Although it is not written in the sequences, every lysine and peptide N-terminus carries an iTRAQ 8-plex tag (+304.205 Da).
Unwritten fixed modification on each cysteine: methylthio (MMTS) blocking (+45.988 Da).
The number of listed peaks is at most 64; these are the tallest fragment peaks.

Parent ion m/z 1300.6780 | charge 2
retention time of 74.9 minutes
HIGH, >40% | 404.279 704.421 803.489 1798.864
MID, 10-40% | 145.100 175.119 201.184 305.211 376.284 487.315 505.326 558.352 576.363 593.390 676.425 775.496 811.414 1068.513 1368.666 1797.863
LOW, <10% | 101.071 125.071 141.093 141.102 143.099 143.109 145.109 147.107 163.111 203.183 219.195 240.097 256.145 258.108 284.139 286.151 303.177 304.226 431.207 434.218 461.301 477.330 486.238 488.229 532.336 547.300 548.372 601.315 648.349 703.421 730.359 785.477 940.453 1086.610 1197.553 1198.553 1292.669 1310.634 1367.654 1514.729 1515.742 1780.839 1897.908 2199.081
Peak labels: 175.119 [y1], 303.177 [y2], 434.218 [y3], 547.300 [y4], 648.349 [y5], 811.414 [y6], 940.453 [y7], 1068.513 [y8], 1197.553 [y9], 1310.634 [y10], 1367.654 [y11], 1514.729 [y12], 1797.863 [y14], 404.279 [b1], 505.326 [b2], 576.363 [b3], 704.421 [b4], 803.489 [b5], 1086.610 [b7], 286.151 [y2-NH3], 1780.839 [y14-NH3], 487.315 [b2-H2O], 558.352 [b3-H2O], 785.477 [b5-H2O], 376.284 [a1], 477.330 [a2], 548.372 [a3], 676.425 [a4], 775.496 [a5], 240.097 [int. EQ-H2O], 256.145 [int. PW-CO], 258.108 [int. EQ], 284.139 [int. PW], 431.207 [int. PWF], 488.229 [int. PWFG], 601.315 [int. PWFGI], 101.071 [imm. Q], 305.211 [tag ion], 1198.553 [y9 M+1], 1368.666 [y11 M+1], 1515.742 [y12 M+1], 1798.864 [y14 M+1]
Putative peptide: VTAQVPWFGIEQEYTLMQR
Confidence: 0.99
PTMs: only the fixed ones
Molecular formula: C112[13C]7H182N29[15N]O33S
Calculated monoisotopic mass: 2599.3411 Da
Share of listed intensity explained: 81%
Cleavages seen: 17 of 18
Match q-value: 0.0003

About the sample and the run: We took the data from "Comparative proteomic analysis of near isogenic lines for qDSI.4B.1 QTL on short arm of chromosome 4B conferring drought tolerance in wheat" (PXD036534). The sample analysed here came from Triticum aestivum. Experimental condition: strain: near-isogenic line pair qDSI.4B.1-8; material: flag leaf; time: 7 days after anthesis; fraction: 8. Enzymatic digestion was performed using trypsin. Measurements were performed with Q Exactive HF as the instrument.